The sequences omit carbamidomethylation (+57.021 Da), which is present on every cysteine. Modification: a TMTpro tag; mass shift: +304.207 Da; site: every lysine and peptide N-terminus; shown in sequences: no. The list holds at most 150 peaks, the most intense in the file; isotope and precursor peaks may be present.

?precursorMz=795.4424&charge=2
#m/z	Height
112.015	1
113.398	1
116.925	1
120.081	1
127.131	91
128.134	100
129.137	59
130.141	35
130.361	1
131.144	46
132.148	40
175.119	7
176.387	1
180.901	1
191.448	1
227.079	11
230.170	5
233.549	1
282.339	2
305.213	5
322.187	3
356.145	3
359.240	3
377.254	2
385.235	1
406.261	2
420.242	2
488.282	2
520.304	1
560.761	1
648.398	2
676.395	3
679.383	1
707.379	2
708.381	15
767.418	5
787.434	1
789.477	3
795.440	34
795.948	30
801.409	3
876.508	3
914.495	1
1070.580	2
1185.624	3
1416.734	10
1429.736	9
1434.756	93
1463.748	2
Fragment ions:
127.131 reporter
128.134 reporter
129.137 reporter
130.141 reporter
131.144 reporter
132.148 reporter
175.119 y1
305.213 cleaved tag
359.240 y3
406.261 b1
488.282 y4
520.304 b2
648.398 a4
676.395 b4
789.477 b5
795.440 prec^2
795.948 prec^2 iso1
801.409 y7
876.508 b6
914.495 y8
1070.580 y10
Best match: TNGVISPEEAIR
Reliability: 0.90
Runners-up: none in contention
Modifications: only the fixed ones
Share of listed intensity explained: 72%
Bonds covered: 8 of 11
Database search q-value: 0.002
Cleavage: one end was not made by the enzyme

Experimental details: The digesting enzyme was trypsin. For these measurements the instrument was Orbitrap Exploris 480. Peaks come from MaxQuant's processed lists, in which most multiply charged fragments are given as 1+.